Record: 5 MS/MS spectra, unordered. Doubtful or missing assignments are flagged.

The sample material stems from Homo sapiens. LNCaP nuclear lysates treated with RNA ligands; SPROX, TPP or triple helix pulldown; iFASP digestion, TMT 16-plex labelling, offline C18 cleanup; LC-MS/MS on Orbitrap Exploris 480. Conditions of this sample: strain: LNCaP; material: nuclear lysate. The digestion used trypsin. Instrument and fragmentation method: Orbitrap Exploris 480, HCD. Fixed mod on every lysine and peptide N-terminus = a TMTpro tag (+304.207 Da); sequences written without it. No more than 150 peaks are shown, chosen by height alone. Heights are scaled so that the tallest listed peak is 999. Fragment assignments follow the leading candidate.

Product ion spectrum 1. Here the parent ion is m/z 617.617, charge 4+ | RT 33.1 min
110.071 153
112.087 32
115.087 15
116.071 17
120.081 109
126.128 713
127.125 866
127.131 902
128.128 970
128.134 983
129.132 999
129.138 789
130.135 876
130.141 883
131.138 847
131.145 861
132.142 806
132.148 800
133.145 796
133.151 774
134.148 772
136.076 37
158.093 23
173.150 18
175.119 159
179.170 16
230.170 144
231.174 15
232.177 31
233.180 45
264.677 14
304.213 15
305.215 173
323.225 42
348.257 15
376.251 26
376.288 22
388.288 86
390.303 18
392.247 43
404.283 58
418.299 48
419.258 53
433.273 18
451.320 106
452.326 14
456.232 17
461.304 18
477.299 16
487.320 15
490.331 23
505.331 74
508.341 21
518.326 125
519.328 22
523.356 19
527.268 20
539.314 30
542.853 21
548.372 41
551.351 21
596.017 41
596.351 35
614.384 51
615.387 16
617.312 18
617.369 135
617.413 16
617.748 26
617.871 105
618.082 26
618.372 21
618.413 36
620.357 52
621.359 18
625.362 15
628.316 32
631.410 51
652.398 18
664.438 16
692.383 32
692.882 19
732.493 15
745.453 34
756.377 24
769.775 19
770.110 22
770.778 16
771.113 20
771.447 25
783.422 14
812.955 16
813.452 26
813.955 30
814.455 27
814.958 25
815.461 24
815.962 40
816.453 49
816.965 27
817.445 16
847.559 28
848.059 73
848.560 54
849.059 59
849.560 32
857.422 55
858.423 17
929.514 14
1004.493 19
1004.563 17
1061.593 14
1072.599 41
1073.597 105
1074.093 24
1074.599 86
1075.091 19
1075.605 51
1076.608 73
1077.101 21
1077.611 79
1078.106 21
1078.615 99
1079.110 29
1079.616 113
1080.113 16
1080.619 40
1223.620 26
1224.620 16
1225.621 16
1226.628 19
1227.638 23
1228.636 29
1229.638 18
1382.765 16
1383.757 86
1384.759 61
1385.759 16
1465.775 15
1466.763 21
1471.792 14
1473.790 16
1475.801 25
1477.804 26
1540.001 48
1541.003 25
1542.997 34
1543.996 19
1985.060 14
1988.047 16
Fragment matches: Imm-R-NH3 (112.087), Imm-F (120.081), reporter ion (126.128), reporter ion (127.125), reporter ion (127.131), reporter ion (128.128), reporter ion (128.134), reporter ion (129.132), reporter ion (129.138), reporter ion (130.135), reporter ion (130.141), reporter ion (131.138), reporter ion (131.145), reporter ion (132.142), reporter ion (132.148), reporter ion (133.145), reporter ion (133.151), reporter ion (134.148), Imm-Y (136.076), y(1)-NH3 (158.093), y(1) (175.119), intact tag (305.215), b(1) (392.247), b(2) (539.314), b(4)++ (542.853), b(3) (652.398), y(9)++ (692.383), y(9)++ iso1 (692.882), y(9) (1383.757), y(9) iso1 (1384.759), y(9) iso2 (1385.759)
Peptide call: SFLKPGEKTYTQR
Confidence: high, 90%
Formula: C94[13C]21H186N22[15N]6O30
Observed mass: 2466.439 Da
Residues whose order the peaks leave open: P5-Q12

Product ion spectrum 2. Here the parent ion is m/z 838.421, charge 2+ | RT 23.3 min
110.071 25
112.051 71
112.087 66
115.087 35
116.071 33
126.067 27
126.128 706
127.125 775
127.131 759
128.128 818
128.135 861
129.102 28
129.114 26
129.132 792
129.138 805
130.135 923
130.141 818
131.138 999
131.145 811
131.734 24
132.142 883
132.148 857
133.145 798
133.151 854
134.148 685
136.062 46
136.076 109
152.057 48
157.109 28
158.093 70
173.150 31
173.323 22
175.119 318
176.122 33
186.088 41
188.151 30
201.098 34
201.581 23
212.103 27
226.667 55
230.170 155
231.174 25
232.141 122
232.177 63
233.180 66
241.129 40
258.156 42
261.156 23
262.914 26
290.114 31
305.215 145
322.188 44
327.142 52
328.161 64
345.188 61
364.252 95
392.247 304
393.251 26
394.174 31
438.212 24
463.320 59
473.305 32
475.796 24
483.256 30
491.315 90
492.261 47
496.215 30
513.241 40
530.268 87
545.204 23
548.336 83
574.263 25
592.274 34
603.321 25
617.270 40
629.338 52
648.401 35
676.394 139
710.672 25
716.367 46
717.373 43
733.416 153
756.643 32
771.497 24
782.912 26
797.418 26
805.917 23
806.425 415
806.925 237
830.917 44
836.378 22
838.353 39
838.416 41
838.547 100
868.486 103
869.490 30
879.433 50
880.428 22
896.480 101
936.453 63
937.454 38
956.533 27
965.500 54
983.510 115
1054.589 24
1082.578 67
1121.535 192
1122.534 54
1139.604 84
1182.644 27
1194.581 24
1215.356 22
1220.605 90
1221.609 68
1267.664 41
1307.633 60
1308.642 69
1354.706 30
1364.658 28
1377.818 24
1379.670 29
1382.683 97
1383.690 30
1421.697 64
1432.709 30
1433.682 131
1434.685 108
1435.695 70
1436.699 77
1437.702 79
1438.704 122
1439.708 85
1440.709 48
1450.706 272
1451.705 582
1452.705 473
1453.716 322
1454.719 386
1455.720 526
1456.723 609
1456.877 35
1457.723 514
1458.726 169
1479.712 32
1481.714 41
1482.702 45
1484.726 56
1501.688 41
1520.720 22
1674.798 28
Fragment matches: Imm-R-NH3 (112.087), reporter ion (126.128), reporter ion (127.125), reporter ion (127.131), reporter ion (128.128), reporter ion (128.135), Imm-R (129.114), reporter ion (129.132), reporter ion (129.138), reporter ion (130.135), reporter ion (130.141), reporter ion (131.138), reporter ion (131.145), reporter ion (132.142), reporter ion (132.148), reporter ion (133.145), reporter ion (133.151), reporter ion (134.148), Imm-Y (136.076), y(1)-H2O (157.109), y(1)-NH3 (158.093), y(1) (175.119), y(1) iso1 (176.122), y(2)-CH4SO (258.156), intact tag (305.215), y(3)-CH4SO (345.188), a(1) (364.252), b(1) (392.247), b(1) iso1 (393.251), a(2) (463.320), b(2)-H2O (473.305), b(2) (491.315), y(5)-CH4SO (530.268), b(3) (548.336), y(6)-CH4SO (629.338), a(4) (648.401), b(4) (676.394), y(7)-CH4SO (716.367), y(7)-CH4SO iso1 (717.373), b(5) (733.416), parent-CH4SO++ (806.425), parent-CH4SO++ iso1 (806.925), a(6) (868.486), a(6) iso1 (869.490), y(8)-CH4SO (879.433), b(6) (896.480), y(9)-CH4SO (936.453), y(9)-CH4SO iso1 (937.454), b(7)-H2O (965.500), b(7) (983.510), a(8) (1054.589), b(8) (1082.578), y(11)-CH4SO (1121.535), y(11)-CH4SO iso1 (1122.534), b(9) (1139.604), y(12)-CH4SO (1220.605), y(12)-CH4SO iso1 (1221.609), b(10) (1267.664)
Peptide call: SVGQGYSVGQSM[Oxidation]R
Confidence: very high, 99%
Formula: C63[13C]7H115N19[15N]2O24S
Observed mass: 1674.827 Da
Residues whose order the peaks leave open: S11-M12

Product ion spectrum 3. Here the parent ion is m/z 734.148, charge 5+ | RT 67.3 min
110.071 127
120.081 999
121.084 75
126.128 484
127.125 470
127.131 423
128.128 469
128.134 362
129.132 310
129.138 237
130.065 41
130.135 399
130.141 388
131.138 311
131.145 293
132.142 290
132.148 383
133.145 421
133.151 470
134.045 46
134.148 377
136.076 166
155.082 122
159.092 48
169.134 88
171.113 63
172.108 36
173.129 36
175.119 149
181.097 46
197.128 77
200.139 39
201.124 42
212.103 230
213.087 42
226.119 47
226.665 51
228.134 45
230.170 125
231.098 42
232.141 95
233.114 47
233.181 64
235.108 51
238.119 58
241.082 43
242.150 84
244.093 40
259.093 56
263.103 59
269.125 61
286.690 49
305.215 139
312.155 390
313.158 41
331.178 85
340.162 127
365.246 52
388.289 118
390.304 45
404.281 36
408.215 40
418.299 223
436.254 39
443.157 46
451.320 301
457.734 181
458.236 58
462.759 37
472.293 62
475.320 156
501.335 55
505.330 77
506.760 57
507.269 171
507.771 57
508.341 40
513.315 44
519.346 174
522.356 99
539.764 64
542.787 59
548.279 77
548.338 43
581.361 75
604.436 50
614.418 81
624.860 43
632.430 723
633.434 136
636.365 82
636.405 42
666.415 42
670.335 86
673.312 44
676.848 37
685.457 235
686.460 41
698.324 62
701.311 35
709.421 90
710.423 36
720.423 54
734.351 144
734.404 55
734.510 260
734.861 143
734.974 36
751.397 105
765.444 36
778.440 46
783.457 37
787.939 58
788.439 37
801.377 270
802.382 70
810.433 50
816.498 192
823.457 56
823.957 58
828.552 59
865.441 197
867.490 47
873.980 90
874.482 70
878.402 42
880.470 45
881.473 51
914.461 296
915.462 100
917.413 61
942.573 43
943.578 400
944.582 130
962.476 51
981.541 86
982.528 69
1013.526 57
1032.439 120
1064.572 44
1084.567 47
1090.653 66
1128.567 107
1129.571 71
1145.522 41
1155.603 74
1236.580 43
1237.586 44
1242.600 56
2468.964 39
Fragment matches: Imm-F (120.081), Imm-F iso1 (121.084), reporter ion (126.128), reporter ion (127.125), reporter ion (127.131), reporter ion (128.128), reporter ion (128.134), reporter ion (129.132), reporter ion (129.138), reporter ion (130.135), reporter ion (130.141), reporter ion (131.138), reporter ion (131.145), reporter ion (132.142), reporter ion (132.148), reporter ion (133.145), reporter ion (133.151), reporter ion (134.148), Imm-Y (136.076), y(2) (233.114), intact tag (305.215), a(1) (390.304), b(1) (418.299), b(2) (581.361), b(3) (709.421), b(3) iso1 (710.423), b(4)-H2O (778.440), b(5) (867.490), b(7) (981.541), b(8)-CH4SO (1064.572), b(8) (1128.567), b(8) iso1 (1129.571)
Peptide call: LYQSAGGM[Oxidation]PGGMPGGFPGGGAPPSGGASSGPTIEEVD
Confidence: low, 60%
Observed mass: 3665.704 Da

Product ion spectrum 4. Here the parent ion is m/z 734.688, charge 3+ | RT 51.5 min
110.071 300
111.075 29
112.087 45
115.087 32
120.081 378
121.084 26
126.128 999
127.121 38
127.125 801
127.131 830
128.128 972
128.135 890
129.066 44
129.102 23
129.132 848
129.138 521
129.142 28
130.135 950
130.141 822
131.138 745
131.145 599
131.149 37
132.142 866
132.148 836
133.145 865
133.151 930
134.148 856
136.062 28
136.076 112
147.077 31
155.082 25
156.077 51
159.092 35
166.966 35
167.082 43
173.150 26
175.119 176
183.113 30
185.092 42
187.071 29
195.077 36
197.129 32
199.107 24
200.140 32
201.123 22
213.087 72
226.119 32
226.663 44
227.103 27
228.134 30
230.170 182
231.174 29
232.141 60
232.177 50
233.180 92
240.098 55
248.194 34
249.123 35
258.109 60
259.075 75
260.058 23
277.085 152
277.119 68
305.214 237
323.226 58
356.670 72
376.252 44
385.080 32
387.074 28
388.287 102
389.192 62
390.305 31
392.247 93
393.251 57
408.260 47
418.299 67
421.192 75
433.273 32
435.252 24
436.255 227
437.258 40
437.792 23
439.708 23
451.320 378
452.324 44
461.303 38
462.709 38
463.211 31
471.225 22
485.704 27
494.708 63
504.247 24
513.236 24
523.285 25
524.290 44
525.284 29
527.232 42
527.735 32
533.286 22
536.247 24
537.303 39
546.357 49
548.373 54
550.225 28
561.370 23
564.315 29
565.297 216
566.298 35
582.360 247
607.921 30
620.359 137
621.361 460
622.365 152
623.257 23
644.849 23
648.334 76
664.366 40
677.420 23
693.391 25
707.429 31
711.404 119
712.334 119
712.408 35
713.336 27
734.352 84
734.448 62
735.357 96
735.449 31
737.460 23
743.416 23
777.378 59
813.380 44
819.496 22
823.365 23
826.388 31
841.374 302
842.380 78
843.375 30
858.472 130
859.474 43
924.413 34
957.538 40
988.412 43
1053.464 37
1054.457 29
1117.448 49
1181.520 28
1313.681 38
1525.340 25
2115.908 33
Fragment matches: Imm-F (120.081), Imm-F iso1 (121.084), reporter ion (126.128), reporter ion (127.121), reporter ion (127.125), reporter ion (127.131), reporter ion (128.128), reporter ion (128.135), reporter ion (129.132), reporter ion (129.138), reporter ion (129.142), reporter ion (130.135), reporter ion (130.141), reporter ion (131.138), reporter ion (131.145), reporter ion (131.149), reporter ion (132.142), reporter ion (132.148), reporter ion (133.145), reporter ion (133.151), reporter ion (134.148), intact tag (305.214), a(1) (408.260), b(1) (436.255), b(1) iso1 (437.258), y(1) (451.320), y(1) iso1 (452.324), internal EQVF (504.247), a(2) (537.303), b(2) (565.297), b(2) iso1 (566.298), y(2) (582.360), b(3)-CH4SO (648.334), y(3)-H2O (693.391), y(3) (711.404), b(3) (712.334), y(3) iso1 (712.408), b(3) iso1 (713.336), b(4)-CH4SO (777.378), a(4) (813.380), b(4)-H2O (823.365), b(4) (841.374), b(4) iso1 (842.380), y(4) (858.472), y(4) iso1 (859.474), b(5)-CH4SO (924.413), y(5) (957.538), b(5) (988.412), b(6) (1117.448), b(7)-CH4SO (1181.520)
Peptide call: MEM[Oxidation]EM[Oxidation]EQVFEMK
Confidence: very high, 99%
Formula: C81[13C]14H154N16[15N]4O30S4
Observed mass: 2201.042 Da
Residues whose order the peaks leave open: none

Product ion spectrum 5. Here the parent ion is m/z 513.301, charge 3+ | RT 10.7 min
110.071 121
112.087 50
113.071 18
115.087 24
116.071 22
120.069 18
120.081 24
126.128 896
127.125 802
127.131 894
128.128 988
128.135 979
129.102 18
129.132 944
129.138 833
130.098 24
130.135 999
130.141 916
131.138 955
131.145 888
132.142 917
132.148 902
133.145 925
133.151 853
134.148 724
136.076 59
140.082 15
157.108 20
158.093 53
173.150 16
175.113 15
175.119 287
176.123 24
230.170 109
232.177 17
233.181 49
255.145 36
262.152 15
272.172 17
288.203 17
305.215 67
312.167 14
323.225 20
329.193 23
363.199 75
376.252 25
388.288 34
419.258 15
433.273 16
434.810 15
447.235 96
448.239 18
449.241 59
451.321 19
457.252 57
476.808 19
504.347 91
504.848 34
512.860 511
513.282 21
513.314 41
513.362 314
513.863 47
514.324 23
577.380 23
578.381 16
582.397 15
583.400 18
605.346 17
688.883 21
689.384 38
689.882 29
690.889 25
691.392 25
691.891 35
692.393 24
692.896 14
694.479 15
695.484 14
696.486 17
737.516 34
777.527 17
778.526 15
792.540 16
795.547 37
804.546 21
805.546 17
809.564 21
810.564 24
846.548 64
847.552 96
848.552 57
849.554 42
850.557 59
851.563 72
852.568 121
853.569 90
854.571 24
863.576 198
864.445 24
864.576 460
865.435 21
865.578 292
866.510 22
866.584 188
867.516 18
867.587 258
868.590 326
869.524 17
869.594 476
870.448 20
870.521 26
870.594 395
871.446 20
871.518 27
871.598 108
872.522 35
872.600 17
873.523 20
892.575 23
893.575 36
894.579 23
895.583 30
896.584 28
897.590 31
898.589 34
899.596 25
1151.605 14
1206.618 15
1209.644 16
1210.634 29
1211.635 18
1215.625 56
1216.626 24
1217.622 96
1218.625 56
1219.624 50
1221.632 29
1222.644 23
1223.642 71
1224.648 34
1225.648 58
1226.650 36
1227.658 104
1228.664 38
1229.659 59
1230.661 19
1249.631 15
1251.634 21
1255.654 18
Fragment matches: Imm-R-NH3 (112.087), reporter ion (126.128), reporter ion (127.125), reporter ion (127.131), reporter ion (128.128), reporter ion (128.135), reporter ion (129.132), reporter ion (129.138), reporter ion (130.135), reporter ion (130.141), reporter ion (131.138), reporter ion (131.145), reporter ion (132.142), reporter ion (132.148), reporter ion (133.145), reporter ion (133.151), reporter ion (134.148), y(1)-H2O (157.108), y(1)-NH3 (158.093), y(1) (175.119), y(1) iso1 (176.123), y(2)-NH3 (255.145), y(2) (272.172), intact tag (305.215), y(3)-NH3 (312.167), y(3) (329.193), b(1) (376.252), b(2) (433.273), y(4) (457.252), b(4)++ (476.808)
Peptide call: AGSKEQGPR
Confidence: high, 90%
Formula: C53[13C]14H114N16[15N]4O20
Observed mass: 1536.881 Da
Residues whose order the peaks leave open: S3-K4